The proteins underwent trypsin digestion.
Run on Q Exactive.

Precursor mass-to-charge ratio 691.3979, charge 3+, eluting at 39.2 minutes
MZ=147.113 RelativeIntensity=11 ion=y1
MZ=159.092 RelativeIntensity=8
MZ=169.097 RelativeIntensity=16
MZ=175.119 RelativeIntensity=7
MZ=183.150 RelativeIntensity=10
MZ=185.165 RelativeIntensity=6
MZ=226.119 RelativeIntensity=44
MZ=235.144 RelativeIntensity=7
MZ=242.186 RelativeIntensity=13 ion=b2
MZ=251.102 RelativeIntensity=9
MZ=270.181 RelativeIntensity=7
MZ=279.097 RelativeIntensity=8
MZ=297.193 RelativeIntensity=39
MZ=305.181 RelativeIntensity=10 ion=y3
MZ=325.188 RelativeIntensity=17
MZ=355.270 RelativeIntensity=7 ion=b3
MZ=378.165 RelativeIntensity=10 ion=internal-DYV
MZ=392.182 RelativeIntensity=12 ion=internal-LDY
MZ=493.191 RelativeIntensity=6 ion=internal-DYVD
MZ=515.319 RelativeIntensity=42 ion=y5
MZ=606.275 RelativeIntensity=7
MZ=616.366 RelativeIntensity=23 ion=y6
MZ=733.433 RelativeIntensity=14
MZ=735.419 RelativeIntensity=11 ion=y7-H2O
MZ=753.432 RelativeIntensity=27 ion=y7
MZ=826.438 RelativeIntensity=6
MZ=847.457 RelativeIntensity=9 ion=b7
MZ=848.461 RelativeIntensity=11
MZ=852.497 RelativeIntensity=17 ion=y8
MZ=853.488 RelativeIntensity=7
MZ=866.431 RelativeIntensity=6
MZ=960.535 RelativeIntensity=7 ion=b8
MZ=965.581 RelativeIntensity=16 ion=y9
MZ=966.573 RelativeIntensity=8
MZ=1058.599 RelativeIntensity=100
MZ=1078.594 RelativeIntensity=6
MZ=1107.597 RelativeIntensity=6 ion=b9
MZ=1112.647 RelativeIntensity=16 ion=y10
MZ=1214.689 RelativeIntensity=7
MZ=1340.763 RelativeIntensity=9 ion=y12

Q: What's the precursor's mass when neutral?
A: 2071.172 Da; that is (m/z − 1.00728) times 3.

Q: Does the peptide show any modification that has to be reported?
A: None to report.

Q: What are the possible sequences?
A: LKLDYVDLFLVHTPLSAK
Probability: 99%

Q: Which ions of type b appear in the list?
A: b2, b3, b7, b8 and b9.

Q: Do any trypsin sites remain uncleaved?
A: The count is 1, after K2.